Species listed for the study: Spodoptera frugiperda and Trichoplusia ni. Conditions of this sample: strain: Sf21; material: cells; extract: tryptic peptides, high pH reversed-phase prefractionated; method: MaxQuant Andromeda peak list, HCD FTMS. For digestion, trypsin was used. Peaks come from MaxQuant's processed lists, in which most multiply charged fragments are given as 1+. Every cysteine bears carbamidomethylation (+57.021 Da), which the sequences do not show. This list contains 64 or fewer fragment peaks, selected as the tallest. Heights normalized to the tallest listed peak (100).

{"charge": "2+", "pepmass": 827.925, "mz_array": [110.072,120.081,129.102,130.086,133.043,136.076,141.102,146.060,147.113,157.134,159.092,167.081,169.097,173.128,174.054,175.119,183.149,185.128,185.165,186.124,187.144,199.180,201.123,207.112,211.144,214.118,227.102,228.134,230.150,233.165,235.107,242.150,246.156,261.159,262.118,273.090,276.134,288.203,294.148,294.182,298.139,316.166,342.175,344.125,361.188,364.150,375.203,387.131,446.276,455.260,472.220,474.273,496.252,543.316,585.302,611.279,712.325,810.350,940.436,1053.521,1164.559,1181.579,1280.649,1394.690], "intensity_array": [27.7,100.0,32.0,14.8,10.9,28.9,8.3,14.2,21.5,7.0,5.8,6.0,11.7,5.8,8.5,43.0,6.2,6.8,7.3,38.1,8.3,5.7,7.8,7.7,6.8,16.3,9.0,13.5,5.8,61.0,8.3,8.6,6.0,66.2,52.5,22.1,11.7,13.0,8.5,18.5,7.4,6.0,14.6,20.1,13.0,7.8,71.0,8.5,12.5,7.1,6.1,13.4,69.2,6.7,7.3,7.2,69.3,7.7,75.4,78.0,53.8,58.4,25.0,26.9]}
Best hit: IFNVQLLDTDSYAR
P(correct): 0.99
Not ruled out: none found
Calculated monoisotopic mass: 1653.8362 Da | Bonds covered: 10 of 13 | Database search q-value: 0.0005 | Precursor neutral mass: 1653.835 Da | Cleavage: one end was not made by the enzyme | Residues whose order the peaks leave open: I1-F2, L7-D8, S11-Y12
Fragment ions:
120.081,immonium F
1053.521,y(9)
940.436,y(8)
375.203,b(3)
712.325,y(6)
496.252,y(4)
261.159,b(2)
233.165,a(2)
1181.579,y(10)
1164.559,y(10)-NH3
262.118,int. FN
175.119,y(1)
186.124,int. NV-CO
136.076,immonium Y
1394.690,y(12)
1280.649,y(11)
214.118,int. NV
342.175,int. NVQ
228.134,int. VQ
474.273,b(4)
361.188,int. FNV
446.276,a(4)
242.150,int. QL
235.107,int. YA
207.112,int. YA-CO
585.302,b(5)-NH3
611.279,y(5)
455.260,int. NVQL
246.156,y(2)